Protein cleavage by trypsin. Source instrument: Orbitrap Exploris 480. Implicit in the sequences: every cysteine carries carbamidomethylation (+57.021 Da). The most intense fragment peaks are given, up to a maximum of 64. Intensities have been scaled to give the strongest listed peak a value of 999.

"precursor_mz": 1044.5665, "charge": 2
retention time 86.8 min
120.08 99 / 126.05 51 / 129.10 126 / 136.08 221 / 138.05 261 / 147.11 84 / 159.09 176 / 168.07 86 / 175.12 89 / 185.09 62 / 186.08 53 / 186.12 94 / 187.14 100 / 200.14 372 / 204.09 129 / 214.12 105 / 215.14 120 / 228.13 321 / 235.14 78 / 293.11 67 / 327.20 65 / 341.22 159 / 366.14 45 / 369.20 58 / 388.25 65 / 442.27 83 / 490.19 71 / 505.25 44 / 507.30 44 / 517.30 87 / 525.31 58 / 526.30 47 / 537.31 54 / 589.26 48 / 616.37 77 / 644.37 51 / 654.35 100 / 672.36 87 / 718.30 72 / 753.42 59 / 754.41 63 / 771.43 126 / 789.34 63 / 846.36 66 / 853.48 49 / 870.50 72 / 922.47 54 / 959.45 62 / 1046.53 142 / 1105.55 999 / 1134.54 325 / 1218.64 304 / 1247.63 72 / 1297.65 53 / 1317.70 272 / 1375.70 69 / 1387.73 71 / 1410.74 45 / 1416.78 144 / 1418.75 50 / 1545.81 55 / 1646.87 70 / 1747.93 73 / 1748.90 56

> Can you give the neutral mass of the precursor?
First m/z − 1.00728, then × 2: 2087.118 Da.

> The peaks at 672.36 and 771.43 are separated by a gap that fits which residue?
Subtraction gives 99.07, which matches the residue mass of valine (V) (99.07).

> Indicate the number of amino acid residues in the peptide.
A total of 19 residues.

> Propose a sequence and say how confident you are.
NILTTEVVIPNYDVEAGIK
Certainty: confident
Other contenders: none

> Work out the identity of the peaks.
147.11 -> y1+ +K, 388.25 -> y4+ +AGI, 517.30 -> y5+ +E, 616.37 -> y6+ +V, 1105.55 -> y10+, 1218.64 -> y11+ +I, 1317.70 -> y12+ +V, 1416.78 -> y13+ +V, 1545.81 -> y14+ +E, 1646.87 -> y15+ +T, 1747.93 -> y16+ +T, 228.13 -> b2+ +NI, 341.22 -> b3+ +L, 442.27 -> b4+ +T, 672.36 -> b6+ +TE, 771.43 -> b7+ +V, 870.50 -> b8+ +V, 129.10 -> y1-H2O+, 525.31 -> b5-H2O+, 654.35 -> b6-H2O+, 753.42 -> b7-H2O+, 853.48 -> b8-NH3+, 200.14 -> a2+, 187.14 -> LT-CO internal, 215.14 -> LT internal, 490.19 -> PNYD internal, 589.26 -> PNYDV internal, 718.30 -> PNYDVE internal, 136.08 -> immonium Y

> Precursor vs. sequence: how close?
The theoretical m/z is 1044.5648, which gives an error of +1.6 ppm.

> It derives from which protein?
Apolipoprotein Ba (apoba, A0A8C4DSJ0), residues 1048 to 1066.

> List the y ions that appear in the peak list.
y1, y4, y5, y6, y10, y11, y12, y13, y14, y15 and y16.

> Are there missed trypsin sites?
The peptide contains none.